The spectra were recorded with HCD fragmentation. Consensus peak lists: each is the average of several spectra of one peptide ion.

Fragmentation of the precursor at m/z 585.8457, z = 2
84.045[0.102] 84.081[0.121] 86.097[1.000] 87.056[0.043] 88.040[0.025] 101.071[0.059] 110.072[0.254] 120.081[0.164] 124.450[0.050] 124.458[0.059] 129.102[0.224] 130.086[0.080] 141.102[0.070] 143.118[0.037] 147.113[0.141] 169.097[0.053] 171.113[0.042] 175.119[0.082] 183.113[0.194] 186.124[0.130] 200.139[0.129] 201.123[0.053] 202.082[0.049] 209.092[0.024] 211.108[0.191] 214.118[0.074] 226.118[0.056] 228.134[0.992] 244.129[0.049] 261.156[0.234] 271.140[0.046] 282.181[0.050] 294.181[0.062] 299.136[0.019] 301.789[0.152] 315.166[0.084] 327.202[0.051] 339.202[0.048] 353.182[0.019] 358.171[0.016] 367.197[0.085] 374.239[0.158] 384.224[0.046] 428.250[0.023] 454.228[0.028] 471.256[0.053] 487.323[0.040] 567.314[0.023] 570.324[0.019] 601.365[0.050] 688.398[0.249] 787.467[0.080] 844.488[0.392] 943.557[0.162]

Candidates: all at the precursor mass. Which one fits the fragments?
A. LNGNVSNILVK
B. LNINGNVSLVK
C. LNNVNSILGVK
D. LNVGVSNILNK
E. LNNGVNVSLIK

Answer: D
Matching b and y ions: 3 for A, 3 for B, 3 for C, 13 for D and 3 for E.

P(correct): 0.99
Annotated peaks:
86.097  imm(L/I)
228.134  b2
844.488  y8
688.398  y6
261.156  y2
129.102  y1-H2O
211.108  b2-NH3
943.557  y9
374.239  y3
147.113  y1
186.124  NV-CO internal
200.139  a2
84.081  imm(K-NH3)
367.197  b4-NH3
315.166  SNI internal
130.086  y1-NH3
787.467  y7
214.118  NV internal
327.202  b3
601.365  y5
202.082  SN internal
244.129  y2-NH3
271.140  NVG internal
384.224  b4
87.056  imm(N)
487.323  y4
428.250  SNIL internal
570.324  b6
358.171  GVSN internal